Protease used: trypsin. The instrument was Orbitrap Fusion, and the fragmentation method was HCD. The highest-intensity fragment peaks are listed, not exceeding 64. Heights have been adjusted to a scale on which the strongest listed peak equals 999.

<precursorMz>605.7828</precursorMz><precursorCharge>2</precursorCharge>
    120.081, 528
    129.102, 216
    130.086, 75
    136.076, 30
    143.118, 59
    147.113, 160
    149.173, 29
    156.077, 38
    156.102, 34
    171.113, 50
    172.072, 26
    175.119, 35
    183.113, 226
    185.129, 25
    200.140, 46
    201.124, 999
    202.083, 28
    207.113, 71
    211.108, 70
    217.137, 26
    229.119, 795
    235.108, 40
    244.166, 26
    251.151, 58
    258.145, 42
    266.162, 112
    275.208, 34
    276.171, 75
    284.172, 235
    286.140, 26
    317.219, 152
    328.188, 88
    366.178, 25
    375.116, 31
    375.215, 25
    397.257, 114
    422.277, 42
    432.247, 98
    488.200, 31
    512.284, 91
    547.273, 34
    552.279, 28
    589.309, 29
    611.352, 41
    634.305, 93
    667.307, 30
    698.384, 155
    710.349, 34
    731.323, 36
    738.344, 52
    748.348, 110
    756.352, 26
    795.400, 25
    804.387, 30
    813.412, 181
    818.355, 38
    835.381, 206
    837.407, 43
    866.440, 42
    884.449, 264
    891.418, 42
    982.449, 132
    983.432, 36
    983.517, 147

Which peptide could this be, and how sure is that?
#1 EVFSNSDDGIK [98%]

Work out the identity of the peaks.
120.081 [Imm-F] | 129.102 [y1-H2O] | 130.086 [y1-NH3] | 143.118 [int. GI-CO] | 147.113 [y1] | 171.113 [int. GI] | 201.124 [a2] | 202.083 [int. SN] | 207.113 [int. FS-CO] | 211.108 [b2-H2O] | 229.119 [b2] | 235.108 [int. FS] | 286.140 [int. DGI] | 317.219 [y3] | 375.116 [int. SDDG] | 432.247 [y4] | 547.273 [y5] | 634.305 [y6] | 731.323 [y7-NH3] | 748.348 [y7] | 818.355 [y8-NH3] | 835.381 [y8] | 982.449 [y9]

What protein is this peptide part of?
MORN repeat protein (HMPREF0397_0398, D5RB13), residues 178 to 188.

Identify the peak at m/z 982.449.
Peak at m/z 982.449, assigned y9: the last 9 residues (FSNSDDGIK), charge 1+.